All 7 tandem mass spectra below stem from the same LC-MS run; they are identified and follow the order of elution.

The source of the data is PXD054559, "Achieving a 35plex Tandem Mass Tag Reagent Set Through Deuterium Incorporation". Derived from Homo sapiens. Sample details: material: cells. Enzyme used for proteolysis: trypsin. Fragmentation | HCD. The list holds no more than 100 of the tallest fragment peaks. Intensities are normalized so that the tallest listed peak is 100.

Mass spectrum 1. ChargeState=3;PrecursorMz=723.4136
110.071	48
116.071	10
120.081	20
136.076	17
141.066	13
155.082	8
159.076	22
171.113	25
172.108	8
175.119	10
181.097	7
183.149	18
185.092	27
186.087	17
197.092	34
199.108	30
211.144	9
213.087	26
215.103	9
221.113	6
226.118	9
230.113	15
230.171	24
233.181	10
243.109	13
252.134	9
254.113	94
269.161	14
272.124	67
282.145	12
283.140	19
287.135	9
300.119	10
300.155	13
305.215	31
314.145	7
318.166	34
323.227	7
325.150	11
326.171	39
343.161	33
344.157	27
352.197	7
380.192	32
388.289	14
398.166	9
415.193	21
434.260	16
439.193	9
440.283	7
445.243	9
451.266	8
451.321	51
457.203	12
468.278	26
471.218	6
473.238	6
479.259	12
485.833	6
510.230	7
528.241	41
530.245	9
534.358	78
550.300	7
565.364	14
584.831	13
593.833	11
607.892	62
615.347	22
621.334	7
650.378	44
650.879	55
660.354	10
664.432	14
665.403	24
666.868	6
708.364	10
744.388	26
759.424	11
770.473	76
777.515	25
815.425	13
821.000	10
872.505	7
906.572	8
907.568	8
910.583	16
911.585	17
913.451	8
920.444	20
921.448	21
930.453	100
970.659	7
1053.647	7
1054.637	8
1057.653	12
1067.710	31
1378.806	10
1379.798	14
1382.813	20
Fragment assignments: 451.321 = y(1) +K[TMTpro] | 970.659 = y(3) +SK[TMTpro] | 485.833 = y(3)^2+ | 1067.710 = y(4) +P | 534.358 = y(4)^2+ | 607.892 = y(5)^2+ +F | 665.403 = y(6)^2+ +D | 770.473 = y(8)^2+ +PL | 821.000 = y(9)^2+ +T | 215.103 = b(2) +[Acetyl]-AT | 272.124 = b(3) +G | 343.161 = b(4) +A | 457.203 = b(5) +N | 528.241 = b(6) +A | 197.092 = b(2)-18 | 254.113 = b(3)-18 | 325.150 = b(4)-18 | 439.193 = b(5)-18 | 510.230 = b(6)-18 | 230.113 = int TGA | 243.109 = int GAN | 287.135 = int NAT | 314.145 = int GANA | 326.171 = int PLD | 344.157 = int TGAN | 473.238 = int PLDF | 120.081 = F immonium | 305.215 = cleaved tag
Assignment: [Acetyl]-ATGANATPLDFPSK[TMTpro]K[TMTpro] - 99%
Probably mixed in: [TMTpro]-YFEADPPGQVAASPDPTT (3+), giving 221.113 = y(2) | 318.166 = y(3) | 530.245 = y(5) | 615.347 = b(2) | 744.388 = b(3) | 815.425 = b(4) | 930.453 = b(5)

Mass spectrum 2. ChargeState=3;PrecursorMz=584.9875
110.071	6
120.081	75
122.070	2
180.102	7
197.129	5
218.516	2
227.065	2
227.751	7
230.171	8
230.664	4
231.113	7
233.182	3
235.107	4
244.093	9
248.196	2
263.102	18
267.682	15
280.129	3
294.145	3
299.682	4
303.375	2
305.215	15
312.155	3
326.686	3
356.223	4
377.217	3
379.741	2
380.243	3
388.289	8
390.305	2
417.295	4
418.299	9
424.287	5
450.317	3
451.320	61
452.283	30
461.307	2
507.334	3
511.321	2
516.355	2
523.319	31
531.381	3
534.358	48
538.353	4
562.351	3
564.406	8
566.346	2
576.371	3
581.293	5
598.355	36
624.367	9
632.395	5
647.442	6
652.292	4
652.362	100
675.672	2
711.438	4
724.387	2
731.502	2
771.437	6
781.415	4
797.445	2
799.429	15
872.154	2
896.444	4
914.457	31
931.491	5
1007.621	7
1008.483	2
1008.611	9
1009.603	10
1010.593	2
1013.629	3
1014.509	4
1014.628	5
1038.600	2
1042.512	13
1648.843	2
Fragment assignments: 451.320 = y(1) +K[TMTpro] | 598.355 = y(2) +M[Oxidation] | 299.682 = y(2)^2+ | 711.438 = y(3) +I | 356.223 = y(3)^2+ | 452.283 = b(1) +[TMTpro]-F | 523.319 = b(2) +A | 652.362 = b(3) +E | 799.429 = b(4) +F | 914.457 = b(5) +D | 1042.512 = b(6) +Q | 534.358 = y(2)-64 | 267.682 = y(2)-64^2+ | 647.442 = y(3)-64 | 781.415 = b(4)-18 | 896.444 = b(5)-18 | 424.287 = a(1) | 624.367 = a(3) | 771.437 = a(4) | 235.107 = int FD-28 | 244.093 = int DQ | 263.102 = int FD | 120.081 = F immonium | 305.215 = cleaved tag
Assignment: [TMTpro]-FAEFDQIM[Oxidation]K[TMTpro] - 99%

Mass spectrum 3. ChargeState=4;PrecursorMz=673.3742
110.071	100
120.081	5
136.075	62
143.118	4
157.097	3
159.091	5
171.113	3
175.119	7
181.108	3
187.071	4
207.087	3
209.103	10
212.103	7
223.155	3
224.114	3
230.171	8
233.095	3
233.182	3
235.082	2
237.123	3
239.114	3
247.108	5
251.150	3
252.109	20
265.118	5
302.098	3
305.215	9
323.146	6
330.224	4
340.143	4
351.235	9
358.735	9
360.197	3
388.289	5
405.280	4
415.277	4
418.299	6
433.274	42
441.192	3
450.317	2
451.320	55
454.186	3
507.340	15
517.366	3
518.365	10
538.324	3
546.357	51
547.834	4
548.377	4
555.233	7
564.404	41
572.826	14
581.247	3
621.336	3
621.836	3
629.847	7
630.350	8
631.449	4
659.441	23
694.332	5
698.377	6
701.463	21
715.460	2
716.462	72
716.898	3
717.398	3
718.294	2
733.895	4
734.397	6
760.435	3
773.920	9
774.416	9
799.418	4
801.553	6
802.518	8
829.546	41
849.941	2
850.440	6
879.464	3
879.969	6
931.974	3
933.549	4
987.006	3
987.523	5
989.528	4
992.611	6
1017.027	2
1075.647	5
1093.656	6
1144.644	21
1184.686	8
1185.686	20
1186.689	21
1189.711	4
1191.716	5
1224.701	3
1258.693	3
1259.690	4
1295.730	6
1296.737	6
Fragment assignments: 451.320 = y(1) +K[TMTpro] | 564.404 = y(2) +L | 701.463 = y(3) +H | 351.235 = y(3)^2+ | 802.518 = y(4) +T | 933.549 = y(5) +M | 1144.644 = y(7) +PN | 572.826 = y(7)^2+ | 1258.693 = y(8) +N | 629.847 = y(8)^2+ | 698.377 = y(9)^2+ +H | 733.895 = y(10)^2+ +A | 799.418 = y(11)^2+ +M | 849.941 = y(12)^2+ +T | 433.274 = b(1) +[TMTpro]-Q | 546.357 = b(2) +L | 659.441 = b(3) +I | 716.462 = b(4) +G | 829.546 = b(5) +L | 992.611 = b(6) +Y | 1093.656 = b(7) +T | 1224.701 = b(8) +M | 1295.730 = b(9) +A | 716.898 = b(10)^2+ +H | 773.920 = b(11)^2+ +N | 879.464 = b(13)^2+ +PN | 621.336 = y(8)-17^2+ | 1075.647 = b(7)-18 | 987.006 = b(15)-17^2+ | 405.280 = a(1) | 518.365 = a(2) | 631.449 = a(3) | 801.553 = a(5) | 143.118 = int IG-28 | 171.113 = int IG | 181.108 = int AH-28 | 209.103 = int AH | 212.103 = int NP | 223.155 = int HL-28 | 224.114 = int HN-28 | 233.095 = int TM | 237.123 = int YT-28 | 239.114 = int TH | 247.108 = int YT-18 | 251.150 = int HL | 252.109 = int HN | 265.118 = int YT | 323.146 = int AHN | 340.143 = int MAH | 441.192 = int TMAH | 454.186 = int MAHN | 581.247 = int PNMTH | 694.332 = int PNMTHL | 110.071 = H immonium | 136.075 = Y immonium | 305.215 = cleaved tag | 621.836 = y(8)-17^2+ isotope | 630.350 = y(8)^2+ isotope | 717.398 = b(10)^2+ isotope | 734.397 = y(10)^2+ isotope | 774.416 = b(11)^2+ isotope | 879.969 = b(13)^2+ isotope | 1259.690 = y(8) isotope | 1296.737 = b(9) isotope
Assignment: [TMTpro]-QLIGLYTMAHNPNMTHLK[TMTpro] - 99%

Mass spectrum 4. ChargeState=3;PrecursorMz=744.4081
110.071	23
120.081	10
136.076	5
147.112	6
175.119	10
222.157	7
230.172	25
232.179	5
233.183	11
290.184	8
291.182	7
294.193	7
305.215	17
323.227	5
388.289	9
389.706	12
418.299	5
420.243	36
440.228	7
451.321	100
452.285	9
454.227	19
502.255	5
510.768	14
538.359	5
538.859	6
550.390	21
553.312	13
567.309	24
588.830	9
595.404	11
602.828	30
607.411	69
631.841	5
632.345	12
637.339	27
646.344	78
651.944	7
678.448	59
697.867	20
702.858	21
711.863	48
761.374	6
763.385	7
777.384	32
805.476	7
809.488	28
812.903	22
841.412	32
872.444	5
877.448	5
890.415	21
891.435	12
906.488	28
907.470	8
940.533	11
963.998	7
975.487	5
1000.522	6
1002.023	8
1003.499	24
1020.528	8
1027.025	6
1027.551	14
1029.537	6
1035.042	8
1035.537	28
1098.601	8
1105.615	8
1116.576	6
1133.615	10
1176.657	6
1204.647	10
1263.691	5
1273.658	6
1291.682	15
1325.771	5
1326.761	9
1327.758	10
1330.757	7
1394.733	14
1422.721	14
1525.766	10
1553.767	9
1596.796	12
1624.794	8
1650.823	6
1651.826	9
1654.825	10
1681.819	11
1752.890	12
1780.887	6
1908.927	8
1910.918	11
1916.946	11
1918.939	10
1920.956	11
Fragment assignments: 451.321 = y(1) +K[TMTpro] | 550.390 = y(2) +V | 607.411 = y(3) +G | 678.448 = y(4) +A | 809.488 = y(5) +M | 940.533 = y(6) +M | 1027.551 = y(7) +S | 1098.601 = y(8) +A | 906.488 = y(14)^2+ | 420.243 = b(1) +[TMTpro]-D | 389.706 = b(4)^2+ +SRD | 454.227 = b(5)^2+ +E | 1020.528 = b(6) +L | 510.768 = b(6)^2+ | 1133.615 = b(7) +L | 567.309 = b(7)^2+ | 1204.647 = b(8) +A | 602.828 = b(8)^2+ | 1291.682 = b(9) +S | 646.344 = b(9)^2+ | 1422.721 = b(10) +M | 711.863 = b(10)^2+ | 1553.767 = b(11) +M | 777.384 = b(11)^2+ | 1624.794 = b(12) +A | 812.903 = b(12)^2+ | 1681.819 = b(13) +G | 841.412 = b(13)^2+ | 1780.887 = b(14) +V | 761.374 = b(4)-17 | 890.415 = b(5)-17 | 1003.499 = b(6)-17 | 502.255 = b(6)-17^2+ | 1116.576 = b(7)-17 | 1273.658 = b(9)-18 | 637.339 = b(9)-18^2+ | 702.858 = b(10)-18^2+ | 1105.615 = a(7) | 1176.657 = a(8) | 1263.691 = a(9) | 1394.733 = a(10) | 1525.766 = a(11) | 1596.796 = a(12) | 1752.890 = a(14) | 305.215 = cleaved tag
Assignment: [TMTpro]-DSRDELLASMMAGVK[TMTpro] - 99%

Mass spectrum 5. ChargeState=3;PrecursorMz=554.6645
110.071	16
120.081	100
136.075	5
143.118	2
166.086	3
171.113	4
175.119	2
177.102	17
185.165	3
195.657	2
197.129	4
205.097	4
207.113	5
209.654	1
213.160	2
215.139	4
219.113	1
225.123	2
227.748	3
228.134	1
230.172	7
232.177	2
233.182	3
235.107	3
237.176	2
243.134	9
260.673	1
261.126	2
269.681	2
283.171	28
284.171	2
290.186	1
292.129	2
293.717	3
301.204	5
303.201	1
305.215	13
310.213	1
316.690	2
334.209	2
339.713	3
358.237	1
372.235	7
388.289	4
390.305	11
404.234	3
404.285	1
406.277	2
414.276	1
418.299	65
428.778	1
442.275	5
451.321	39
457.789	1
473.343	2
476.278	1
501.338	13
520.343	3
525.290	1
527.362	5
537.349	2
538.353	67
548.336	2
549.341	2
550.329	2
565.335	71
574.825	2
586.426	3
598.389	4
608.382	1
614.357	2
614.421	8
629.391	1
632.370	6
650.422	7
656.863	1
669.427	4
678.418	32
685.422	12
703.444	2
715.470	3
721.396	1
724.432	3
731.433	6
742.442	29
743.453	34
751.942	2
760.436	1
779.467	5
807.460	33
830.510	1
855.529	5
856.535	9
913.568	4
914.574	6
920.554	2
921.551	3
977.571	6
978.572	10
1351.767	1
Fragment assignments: 451.321 = y(1) +K[TMTpro] | 538.353 = y(2) +S | 269.681 = y(2)^2+ | 685.422 = y(3) +F | 742.442 = y(4) +G | 855.529 = y(5) +L | 418.299 = b(1) +[TMTpro]-L | 565.335 = b(2) +M[Oxidation] | 678.418 = b(3) +L | 807.460 = b(4) +E | 920.554 = b(5) +L | 977.571 = b(6) +G | 520.343 = y(2)-18 | 260.673 = y(2)-18^2+ | 334.209 = y(3)-18^2+ | 724.432 = y(4)-18 | 501.338 = b(2)-64 | 614.421 = b(3)-64 | 913.568 = b(6)-64 | 390.305 = a(1) | 650.422 = a(3) | 779.467 = a(4) | 143.118 = int LG-28 | 171.113 = int LG | 177.102 = int GF-28 | 205.097 = int GF | 207.113 = int FS-28 | 215.139 = int LE-28 | 225.123 = int LE-18 | 235.107 = int FS | 243.134 = int LE | 261.126 = int M[Oxidation]L | 292.129 = int GFS | 120.081 = F immonium | 305.215 = cleaved tag
Assignment: [TMTpro]-LM[Oxidation]LELGFSK[TMTpro] - 99%

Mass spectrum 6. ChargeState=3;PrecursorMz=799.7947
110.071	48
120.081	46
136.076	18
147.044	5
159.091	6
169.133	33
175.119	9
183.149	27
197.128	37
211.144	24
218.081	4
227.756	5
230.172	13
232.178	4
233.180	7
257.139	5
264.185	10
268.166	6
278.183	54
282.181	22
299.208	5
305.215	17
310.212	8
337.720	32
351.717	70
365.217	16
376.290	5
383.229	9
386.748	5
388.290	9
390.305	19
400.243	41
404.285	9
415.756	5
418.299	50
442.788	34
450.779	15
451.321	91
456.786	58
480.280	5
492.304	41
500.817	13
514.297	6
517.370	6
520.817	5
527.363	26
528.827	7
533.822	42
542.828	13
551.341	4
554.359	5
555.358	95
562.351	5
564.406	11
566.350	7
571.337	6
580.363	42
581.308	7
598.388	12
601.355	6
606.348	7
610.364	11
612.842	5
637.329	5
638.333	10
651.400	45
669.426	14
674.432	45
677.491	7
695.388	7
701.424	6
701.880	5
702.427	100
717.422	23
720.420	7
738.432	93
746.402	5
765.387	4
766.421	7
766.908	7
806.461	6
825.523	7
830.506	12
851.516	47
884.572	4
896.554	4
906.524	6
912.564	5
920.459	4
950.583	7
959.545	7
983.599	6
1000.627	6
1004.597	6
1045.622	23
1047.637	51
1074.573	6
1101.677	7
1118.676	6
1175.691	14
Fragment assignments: 451.321 = y(1) +K[TMTpro] | 598.388 = y(2) +F | 669.426 = y(3) +A | 825.523 = y(5) +GV | 896.554 = y(6) +A | 404.285 = b(1) +[TMTpro]-V | 717.422 = b(5) | 830.506 = b(6) +L | 959.545 = b(7) +E | 1074.573 = b(8) +D | 376.290 = a(1) | 120.081 = F immonium | 305.215 = cleaved tag
Assignment: [TMTpro]-VQGGALEDSQLVAGVAFK[TMTpro] - 90%

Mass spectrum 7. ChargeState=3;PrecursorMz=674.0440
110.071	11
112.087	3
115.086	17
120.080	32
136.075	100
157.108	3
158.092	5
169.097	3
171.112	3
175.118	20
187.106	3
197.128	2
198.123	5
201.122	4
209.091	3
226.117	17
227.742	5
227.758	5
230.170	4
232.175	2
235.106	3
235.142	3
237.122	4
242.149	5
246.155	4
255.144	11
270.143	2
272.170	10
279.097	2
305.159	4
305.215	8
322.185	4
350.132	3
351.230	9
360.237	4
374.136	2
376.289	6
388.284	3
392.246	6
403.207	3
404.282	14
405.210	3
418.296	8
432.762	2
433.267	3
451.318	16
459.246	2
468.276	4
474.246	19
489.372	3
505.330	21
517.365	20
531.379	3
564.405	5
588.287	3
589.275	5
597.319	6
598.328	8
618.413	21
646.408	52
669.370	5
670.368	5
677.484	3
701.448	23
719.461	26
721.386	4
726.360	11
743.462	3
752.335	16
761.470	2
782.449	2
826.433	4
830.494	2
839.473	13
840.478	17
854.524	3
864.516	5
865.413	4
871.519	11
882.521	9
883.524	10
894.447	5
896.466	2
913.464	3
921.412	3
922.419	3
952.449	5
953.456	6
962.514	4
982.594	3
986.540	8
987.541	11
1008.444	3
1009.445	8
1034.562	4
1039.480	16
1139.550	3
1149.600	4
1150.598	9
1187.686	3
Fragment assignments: 175.118 = y(1) +R | 322.185 = y(2) +F | 598.328 = y(4) +YL | 669.370 = y(5) +A | 782.449 = y(6) +L | 839.473 = y(7) +G | 986.540 = y(8) +F | 1149.600 = y(9) +Y | 404.282 = b(1) +[TMTpro]-V | 517.365 = b(2) +I | 646.408 = b(3) +E | 743.462 = b(4) +P | 871.519 = b(5) +Q | 1034.562 = b(6) +Y | 157.108 = y(1)-18 | 158.092 = y(1)-17 | 305.159 = y(2)-17 | 376.289 = a(1) | 489.372 = a(2) | 618.413 = a(3) | 242.149 = int GLA | 405.210 = int GLAY | 112.087 = R-17 immonium | 120.080 = F immonium | 136.075 = Y immonium | 305.215 = cleaved tag
Assignment: [TMTpro]-VIEPQYFGLAYLFR - 99%